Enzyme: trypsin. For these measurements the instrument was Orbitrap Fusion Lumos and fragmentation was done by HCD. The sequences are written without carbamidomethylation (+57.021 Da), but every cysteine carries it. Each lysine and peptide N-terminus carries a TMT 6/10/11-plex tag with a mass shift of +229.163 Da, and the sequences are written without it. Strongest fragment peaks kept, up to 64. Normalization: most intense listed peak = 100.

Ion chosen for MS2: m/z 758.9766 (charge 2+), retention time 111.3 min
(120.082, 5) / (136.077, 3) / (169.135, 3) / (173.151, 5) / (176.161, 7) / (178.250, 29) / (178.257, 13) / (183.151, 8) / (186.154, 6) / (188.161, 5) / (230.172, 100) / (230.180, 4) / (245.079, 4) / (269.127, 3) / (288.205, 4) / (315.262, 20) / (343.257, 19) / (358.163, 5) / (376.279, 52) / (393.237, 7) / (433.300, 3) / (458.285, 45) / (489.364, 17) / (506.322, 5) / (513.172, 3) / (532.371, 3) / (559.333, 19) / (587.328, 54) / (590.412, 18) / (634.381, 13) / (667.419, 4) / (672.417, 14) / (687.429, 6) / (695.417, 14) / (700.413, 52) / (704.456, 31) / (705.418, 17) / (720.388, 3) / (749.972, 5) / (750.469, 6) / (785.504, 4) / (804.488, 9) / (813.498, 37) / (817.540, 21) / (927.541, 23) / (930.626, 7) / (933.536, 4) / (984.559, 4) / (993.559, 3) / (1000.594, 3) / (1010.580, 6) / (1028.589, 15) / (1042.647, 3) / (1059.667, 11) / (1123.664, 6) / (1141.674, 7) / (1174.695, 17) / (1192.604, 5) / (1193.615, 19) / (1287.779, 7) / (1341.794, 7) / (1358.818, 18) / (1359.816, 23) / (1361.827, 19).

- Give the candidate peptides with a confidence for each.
  1. IDELINTIK, near certain, 99%

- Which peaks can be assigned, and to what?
  intact tag (230.172), int(DE) (245.079), a1 (315.262), b1 (343.257), int(DEL) (358.163), y1 (376.279), b2 (458.285), y2 (489.364), a3 (559.333), b3 (587.328), y3 (590.412), a4 (672.417), y4-NH3 (687.429), b4 (700.413), y4 (704.456), precursor-H2O++ (749.972), precursor-NH3++ (750.469), a5 (785.504), b5 (813.498), y5 (817.540), b6 (927.541), y6 (930.626), a7 (1000.594), b7-H2O (1010.580), b7 (1028.589), y7-NH3 (1042.647), y7 (1059.667), b8-H2O (1123.664), b8 (1141.674), y8 (1174.695)